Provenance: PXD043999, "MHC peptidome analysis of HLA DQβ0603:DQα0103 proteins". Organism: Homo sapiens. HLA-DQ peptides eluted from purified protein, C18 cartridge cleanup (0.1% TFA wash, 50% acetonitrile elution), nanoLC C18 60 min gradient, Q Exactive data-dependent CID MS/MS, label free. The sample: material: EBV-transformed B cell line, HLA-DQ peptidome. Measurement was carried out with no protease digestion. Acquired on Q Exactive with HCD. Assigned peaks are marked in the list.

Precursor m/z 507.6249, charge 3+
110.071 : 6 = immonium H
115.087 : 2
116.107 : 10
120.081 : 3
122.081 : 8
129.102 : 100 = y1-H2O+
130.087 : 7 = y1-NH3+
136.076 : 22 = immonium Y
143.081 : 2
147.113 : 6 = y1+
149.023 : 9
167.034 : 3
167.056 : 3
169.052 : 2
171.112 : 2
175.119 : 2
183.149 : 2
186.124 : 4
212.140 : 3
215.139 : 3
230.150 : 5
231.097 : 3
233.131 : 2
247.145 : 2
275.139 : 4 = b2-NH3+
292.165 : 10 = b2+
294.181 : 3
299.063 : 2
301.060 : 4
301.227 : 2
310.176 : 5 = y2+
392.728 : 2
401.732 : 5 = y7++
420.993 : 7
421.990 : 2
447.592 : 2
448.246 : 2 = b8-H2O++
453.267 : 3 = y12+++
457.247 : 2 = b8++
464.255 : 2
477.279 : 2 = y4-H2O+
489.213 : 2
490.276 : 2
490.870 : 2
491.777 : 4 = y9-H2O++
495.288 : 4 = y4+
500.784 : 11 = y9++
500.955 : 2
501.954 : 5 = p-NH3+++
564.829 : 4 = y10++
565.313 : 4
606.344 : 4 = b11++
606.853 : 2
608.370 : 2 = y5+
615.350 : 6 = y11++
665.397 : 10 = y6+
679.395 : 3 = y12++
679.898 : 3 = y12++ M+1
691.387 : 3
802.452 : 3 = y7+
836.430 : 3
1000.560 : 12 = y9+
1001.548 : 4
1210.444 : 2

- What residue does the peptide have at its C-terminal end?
  Residue: lysine (K).

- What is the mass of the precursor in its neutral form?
  Using (m/z − 1.00728) × 3, the mass is 1519.853 Da.

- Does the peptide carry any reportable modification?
  No.

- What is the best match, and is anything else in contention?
  YKTKPTHGIGKYK 99%